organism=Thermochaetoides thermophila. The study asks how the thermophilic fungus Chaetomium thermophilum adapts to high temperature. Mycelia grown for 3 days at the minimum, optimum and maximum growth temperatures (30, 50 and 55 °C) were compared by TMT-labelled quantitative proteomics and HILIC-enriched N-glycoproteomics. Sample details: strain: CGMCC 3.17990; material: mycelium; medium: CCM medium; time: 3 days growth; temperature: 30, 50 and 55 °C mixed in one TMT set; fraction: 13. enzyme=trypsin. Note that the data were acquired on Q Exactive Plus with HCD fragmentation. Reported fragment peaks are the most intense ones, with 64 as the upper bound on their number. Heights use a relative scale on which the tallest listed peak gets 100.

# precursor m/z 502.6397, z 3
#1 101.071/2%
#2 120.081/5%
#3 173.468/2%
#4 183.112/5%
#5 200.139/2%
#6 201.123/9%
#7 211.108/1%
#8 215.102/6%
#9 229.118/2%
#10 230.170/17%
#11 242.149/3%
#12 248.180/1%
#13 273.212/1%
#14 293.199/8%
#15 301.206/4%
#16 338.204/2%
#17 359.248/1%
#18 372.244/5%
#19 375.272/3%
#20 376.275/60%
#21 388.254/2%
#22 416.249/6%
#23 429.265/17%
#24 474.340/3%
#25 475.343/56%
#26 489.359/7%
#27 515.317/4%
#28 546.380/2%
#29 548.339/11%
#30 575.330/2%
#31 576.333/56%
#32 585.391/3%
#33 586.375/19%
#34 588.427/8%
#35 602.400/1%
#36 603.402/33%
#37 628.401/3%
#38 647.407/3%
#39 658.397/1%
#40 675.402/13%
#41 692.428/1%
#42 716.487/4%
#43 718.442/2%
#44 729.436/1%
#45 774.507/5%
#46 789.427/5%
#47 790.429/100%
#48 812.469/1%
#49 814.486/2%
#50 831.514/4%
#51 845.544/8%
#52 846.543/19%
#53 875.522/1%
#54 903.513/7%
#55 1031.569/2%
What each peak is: y1 +K(tmt) 376.275; y2 +V 475.343; y3 +Q 603.402; y4 +I 716.487; y5 +D 831.514; b1 +(tmt)-A 301.206; b2 +A 372.244; b3 +G 429.265; b4 +F 576.333; b5 +V 675.402; b6 +D 790.429; b7 +I 903.513; b8 +Q 1031.569; y1-NH3 359.248; y3-H2O 585.391; y3-NH3 586.375; y5-NH3 814.486; a1 273.212; a4 548.339; a5 647.407; a7 875.522; int DI-CO 201.123; int VD 215.102; int DI 229.118; int IQ 242.149; immonium Q 101.071; immonium F 120.081; intact tag 230.170
Hits:
- (tmt)-AAGFVDIQVK(tmt): 0.99
Molecular formula: C64[13C]8H118N14[15N]2O18 | Calculated monoisotopic mass: 1504.9019 Da | Intensity explained: 81% | Cleavages seen: 9 of 9 | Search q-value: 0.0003 | Neutral mass: 1504.897 Da | Residues the ladder does not order: none